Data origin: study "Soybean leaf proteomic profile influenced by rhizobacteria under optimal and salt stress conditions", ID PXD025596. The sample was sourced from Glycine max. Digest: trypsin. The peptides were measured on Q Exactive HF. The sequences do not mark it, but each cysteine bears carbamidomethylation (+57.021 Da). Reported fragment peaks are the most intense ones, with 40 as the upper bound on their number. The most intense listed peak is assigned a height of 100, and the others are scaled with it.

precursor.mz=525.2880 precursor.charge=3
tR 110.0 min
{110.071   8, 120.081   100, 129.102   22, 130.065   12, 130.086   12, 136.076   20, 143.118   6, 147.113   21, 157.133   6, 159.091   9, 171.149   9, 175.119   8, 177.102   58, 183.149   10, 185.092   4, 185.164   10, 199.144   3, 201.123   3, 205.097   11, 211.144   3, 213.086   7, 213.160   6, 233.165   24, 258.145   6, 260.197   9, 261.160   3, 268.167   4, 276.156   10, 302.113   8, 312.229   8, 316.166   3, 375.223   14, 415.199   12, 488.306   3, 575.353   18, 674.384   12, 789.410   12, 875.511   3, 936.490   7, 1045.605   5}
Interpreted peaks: y1 +K 147.113; y2 +E 276.156; y3 +V 375.223; y4 +L 488.306; b2 +VV 199.144; b3 +L 312.229; y1-H2O 129.102; y1-NH3 130.086; y2-H2O 258.145; a2 171.149
Leading candidate: VVLVMESAADALVEK
How sure: near certain
Modified residues: none
Calculated monoisotopic mass: 1572.8433 Da
Precursor error: -0.7 ppm
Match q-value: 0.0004